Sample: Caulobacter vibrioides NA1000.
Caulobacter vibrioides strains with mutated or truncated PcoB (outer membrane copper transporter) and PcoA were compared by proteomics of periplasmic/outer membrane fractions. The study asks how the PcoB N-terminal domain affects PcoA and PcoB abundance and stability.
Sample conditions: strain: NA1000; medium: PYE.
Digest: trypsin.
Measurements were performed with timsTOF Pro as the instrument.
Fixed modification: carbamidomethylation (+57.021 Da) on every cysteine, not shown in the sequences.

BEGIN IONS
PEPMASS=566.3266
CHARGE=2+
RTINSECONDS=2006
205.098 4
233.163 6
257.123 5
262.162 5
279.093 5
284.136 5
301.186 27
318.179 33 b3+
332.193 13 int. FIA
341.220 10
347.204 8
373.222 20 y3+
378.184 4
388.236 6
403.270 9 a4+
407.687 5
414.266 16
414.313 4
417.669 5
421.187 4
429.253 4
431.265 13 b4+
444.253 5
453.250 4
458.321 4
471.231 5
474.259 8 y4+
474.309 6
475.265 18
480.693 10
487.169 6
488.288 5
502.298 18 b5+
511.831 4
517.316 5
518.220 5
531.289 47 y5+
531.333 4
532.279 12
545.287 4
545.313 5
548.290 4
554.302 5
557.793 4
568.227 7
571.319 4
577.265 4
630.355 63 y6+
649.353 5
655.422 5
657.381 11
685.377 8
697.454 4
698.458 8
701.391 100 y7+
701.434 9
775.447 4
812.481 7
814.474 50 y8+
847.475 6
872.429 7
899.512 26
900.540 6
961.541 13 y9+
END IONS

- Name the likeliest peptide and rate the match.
  AVFIAVGTPTR, probability 0.99

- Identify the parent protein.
  UDP-glucose 6-dehydrogenase (CCNA_02465, A0A0H3C9U8), residues 79 to 89 (other genes whose proteins hold it: 1).

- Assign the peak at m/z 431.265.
  Ion b4+ is the peak at m/z 431.265: the first 4 residues (AVFI), charge 1+.

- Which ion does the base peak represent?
  The peak at m/z 701.391 belongs to y7+, i.e. the last 7 residues (AVGTPTR), charge 1+.